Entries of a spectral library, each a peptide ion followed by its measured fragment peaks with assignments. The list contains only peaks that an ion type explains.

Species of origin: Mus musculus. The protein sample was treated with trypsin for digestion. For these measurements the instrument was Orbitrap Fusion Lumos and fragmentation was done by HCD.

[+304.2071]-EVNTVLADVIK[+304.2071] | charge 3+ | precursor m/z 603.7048
102.05 5 imm E
157.13 4 int(LA-CO)
185.13 7 int(LA)
201.12 3 int(TV)
286.14 4 int(ADV)
300.16 21 int(LAD)
305.21 18 tag ion
399.22 5 int(VLAD)
434.26 14 b1
451.32 100 y1
505.33 7 a2
515.31 2 b2-H2O
533.32 19 b2
564.40 95 y2
647.37 27 b3
663.47 13 y3
720.42 4 a4
730.41 34 b4-H2O
748.42 65 b4
778.50 17 y4
819.49 6 a5
829.48 9 b5-H2O
847.49 46 b5
960.57 5 b6
962.62 7 y6
1146.64 10 b8
Probability correct: 99%

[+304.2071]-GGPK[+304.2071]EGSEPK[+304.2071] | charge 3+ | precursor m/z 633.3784
305.21 22 tag ion
362.24 15 b1
419.26 11 b2
451.32 12 y1
474.81 9 b4²⁺
539.33 16 b5²⁺
548.37 100 y2
567.84 6 b6²⁺
602.35 3 b7-H2O²⁺
611.36 13 b7²⁺
659.40 6 y3-H2O
675.88 39 b8²⁺
677.42 6 y3
724.41 5 b9²⁺
740.43 6 y8²⁺
740.94 8 y8²⁺ M+1
764.45 5 y4
768.95 7 y9²⁺
769.45 10 y9²⁺ M+1
821.47 18 y5
932.50 7 y6-H2O
950.51 10 y6
1221.70 4 b7
1322.76 4 a8
1323.75 4 a8 M+1
1350.76 12 b8
Probability correct: 99%

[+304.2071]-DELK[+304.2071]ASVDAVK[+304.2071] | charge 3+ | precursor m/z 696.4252
102.05 6 imm E
305.21 27 tag ion
420.24 35 b1
451.32 100 y1
547.84 24 b4²⁺
549.29 24 b2
550.39 18 y2
583.36 19 b5²⁺
617.87 5 b6-H2O²⁺
621.43 64 y3
626.87 23 b6²⁺
634.37 6 a3
662.37 11 b3
676.41 16 b7²⁺
690.42 12 parent-H2O³⁺
713.45 7 y8²⁺
733.92 80 b8²⁺
736.45 33 y4
769.44 38 b9²⁺
818.97 32 b10²⁺
834.51 24 y10²⁺
922.56 26 y6
993.59 25 y7
1094.67 6 b4
1165.70 5 b5
1466.84 7 b8
Probability correct: 99%

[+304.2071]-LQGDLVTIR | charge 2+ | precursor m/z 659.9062
112.09 2 imm R-NH3
158.09 5 y1-NH3
175.12 42 y1
187.14 7 int(TI-CO)
201.12 2 int(VT)
215.14 7 int(TI)
271.18 8 y2-NH3
288.20 7 y2
296.20 2 int(LVT-H2O)
301.11 3 int(QGD)
305.21 14 tag ion
314.21 2 int(LVT)
372.23 9 y3-NH3
389.25 7 y3
390.30 12 a1
414.20 3 int(QGDL)
418.30 30 b1
488.32 5 y4
546.36 9 b2
584.38 2 y5-NH3
601.40 100 y5
603.38 2 b3
650.90 9 parent-H2O²⁺
698.42 3 y6-H2O
699.41 2 y6-NH3
716.43 4 y6
718.41 63 b4
773.45 14 y7
803.49 3 a5
831.49 33 b5
883.50 3 y8-H2O
884.49 5 y8-NH3
901.51 26 y8
902.57 2 a6
930.56 18 b6
1013.60 14 b7-H2O
1031.61 11 b7
1126.68 3 b8-H2O
Probability correct: 99%

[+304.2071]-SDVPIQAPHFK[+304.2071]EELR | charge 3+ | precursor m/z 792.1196
101.07 7 imm Q
110.07 5 imm H
120.08 3 imm F
158.09 4 y1-NH3
175.12 23 y1
183.15 10 int(PI-CO)
197.13 4 int(VP)
211.14 5 int(PI)
235.12 5 int(PH)
288.20 33 y2
305.22 14 tag ion
339.20 19 int(PIQ)
364.25 4 a1
392.25 11 b1
410.24 8 int(PIQA)
417.25 9 y3
507.27 100 b2
546.29 9 y4
578.35 7 a3
606.34 94 b3
680.39 28 y8²⁺
703.40 10 b4
715.91 10 y9²⁺
779.94 6 y10²⁺
780.44 6 y10²⁺ M+1
788.48 6 a5
816.48 23 b5
876.51 5 y12-NH3²⁺
885.01 34 y12²⁺
885.51 49 y12²⁺ M+1
934.55 12 y13²⁺
935.05 17 y13²⁺ M+1
944.55 11 b6
978.60 11 y5
1015.58 16 b7
1044.07 6 b13²⁺
1072.58 10 int(PHFK[+304.2071]EE)
1125.66 12 y6
1262.73 7 y7
1359.77 46 y8
1430.82 17 y9
1558.88 6 y10
1769.01 19 y12
1770.01 26 y12 M+1
Probability correct: 99%